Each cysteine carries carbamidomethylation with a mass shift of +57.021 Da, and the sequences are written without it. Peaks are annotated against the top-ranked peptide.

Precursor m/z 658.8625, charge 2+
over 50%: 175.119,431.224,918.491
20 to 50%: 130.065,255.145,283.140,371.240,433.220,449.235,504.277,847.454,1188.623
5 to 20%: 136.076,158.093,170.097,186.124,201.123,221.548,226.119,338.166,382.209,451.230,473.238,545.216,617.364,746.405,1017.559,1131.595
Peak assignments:
175.119  y(1)
504.277  y(4)
617.364  y(5)
746.405  y(6)
847.454  y(7)
918.491  y(8)
1017.559  y(9)
1131.595  y(10)
1188.623  y(11)
186.124  b(2)
158.093  y(1)-NH3
283.140  b(3)-NH3
382.209  b(4)-NH3
201.123  int(IS)
Suggested sequence: KGNVATEISIER
P(correct): 0.99
Chemical formula: C55H97N17O20
Mass error: +0.7 ppm
Share of listed intensity explained: 59%
Backbone bonds with an ion: 9 of 11
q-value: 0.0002
Protein: Apolipoprotein B (APOB, A0A3Q2HRX3)
Protein's organism: Equus caballus
Observed mass: 1315.710 Da

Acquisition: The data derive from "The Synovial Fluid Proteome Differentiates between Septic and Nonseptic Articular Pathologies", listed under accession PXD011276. The sample is from Equus caballus. The sample: material: synovial fluid; health: healthy; collection: post mortem, abattoir; extract: ProteoMiner low-abundance protein enrichment, on-bead tryptic digest. The proteins were cleaved with trypsin. The measurements were made on Q Exactive.